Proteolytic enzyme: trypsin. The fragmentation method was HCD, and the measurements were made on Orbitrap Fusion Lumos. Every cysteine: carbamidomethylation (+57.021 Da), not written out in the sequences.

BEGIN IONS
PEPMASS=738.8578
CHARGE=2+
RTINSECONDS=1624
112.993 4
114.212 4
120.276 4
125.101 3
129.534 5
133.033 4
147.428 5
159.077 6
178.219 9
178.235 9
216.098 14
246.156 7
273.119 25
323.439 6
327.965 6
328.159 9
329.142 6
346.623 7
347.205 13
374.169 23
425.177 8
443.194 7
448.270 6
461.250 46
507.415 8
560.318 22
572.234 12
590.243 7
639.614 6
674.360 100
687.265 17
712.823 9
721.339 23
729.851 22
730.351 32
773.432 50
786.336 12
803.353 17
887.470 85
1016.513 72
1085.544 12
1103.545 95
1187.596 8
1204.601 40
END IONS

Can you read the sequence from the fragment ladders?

The neutral mass is 1475.701 Da for the 2+ precursor at m/z 738.8578.

Reading the y ions from the C-terminus, with water plus a proton (19.018) as the start:
y2 246.156: +227.138 = a gap (could be A + R, or L/I + N, or Q + V, in either order)
y3 347.205: +101.049 = T
y4 461.250: +114.045 = N
y5 560.318: +99.068 = V
y6 674.360: +114.042 = N
y7 773.432: +99.072 = V
y8 887.470: +114.038 = N
y9 1016.513: +129.043 = E
y10 1103.545: +87.032 = S
y11 1204.601: +101.056 = T
The last y ion falls 272.11 short of MH+, which corresponds to a stretch that the mass alone does not identify

Start at 1.007 (a proton) and follow the b series from the N-terminus:
b2 159.077: +158.070 = a gap (could be A + S, or G + T, in either order)
b3 273.119: +114.042 = N
b4 374.169: +101.050 = T
b6 590.243: +216.074 = a gap (could be D + T, or E + S, in either order)
b8 803.353: +213.110 = a gap (could be G + R, or N + V, in either order)

The steps fix (158.070 Da)NTSENVNVNT(227.138 Da), where a mass stands for residues that they leave open.

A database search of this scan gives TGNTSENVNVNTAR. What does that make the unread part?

158.070 = TG (calculated 158.069)
227.138 = AR (calculated 227.138)
Calculated mass 1475.696 Da; observed 1475.701 Da.

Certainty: 99%
Assignments: 246.156 (y2) | 347.205 (y3) | 461.250 (y4) | 560.318 (y5) | 674.360 (y6) | 773.432 (y7) | 887.470 (y8) | 1016.513 (y9) | 1103.545 (y10) | 1204.601 (y11) | 159.077 (b2) | 273.119 (b3) | 374.169 (b4) | 590.243 (b6) | 803.353 (b8) | 1085.544 (y10-H2O) | 443.194 (b5-H2O) | 572.234 (b6-H2O) | 687.265 (b7-NH3) | 786.336 (b8-NH3) | 729.851 (prec-H2O++) | 730.351 (prec-NH3++) | 216.098 (int(NT))